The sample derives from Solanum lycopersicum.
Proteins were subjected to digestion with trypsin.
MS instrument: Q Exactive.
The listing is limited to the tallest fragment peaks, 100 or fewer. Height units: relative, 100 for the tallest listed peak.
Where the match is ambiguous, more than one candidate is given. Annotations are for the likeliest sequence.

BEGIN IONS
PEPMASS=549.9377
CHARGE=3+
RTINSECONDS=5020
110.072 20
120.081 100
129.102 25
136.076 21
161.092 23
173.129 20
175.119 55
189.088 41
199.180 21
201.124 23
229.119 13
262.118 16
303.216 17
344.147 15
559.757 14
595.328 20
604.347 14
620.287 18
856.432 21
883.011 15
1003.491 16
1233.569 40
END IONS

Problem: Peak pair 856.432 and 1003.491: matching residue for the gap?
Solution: The gap is 147.059, which matches phenylalanine (F), residue mass 147.068.

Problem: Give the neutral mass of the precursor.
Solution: A neutral mass of 1646.791 Da follows from (m/z − 1.00728) × 3.

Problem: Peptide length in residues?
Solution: Its length is 13 residues.

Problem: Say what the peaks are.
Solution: imm F (120.081), imm Y (136.076), a2 (161.092), internal SI-CO (173.129), y1 (175.119), b2 (189.088), internal SI (201.124), internal LD (229.119), internal FN (262.118), y2 (303.216), internal LDD (344.147), y8^2+ (559.757), y4 (595.328), y6 (856.432), y7 (1003.491), y9 (1233.569)

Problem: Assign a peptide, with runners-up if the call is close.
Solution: TSILDDFNFYEKR, confident, 99%

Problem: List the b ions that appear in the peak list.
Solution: b2.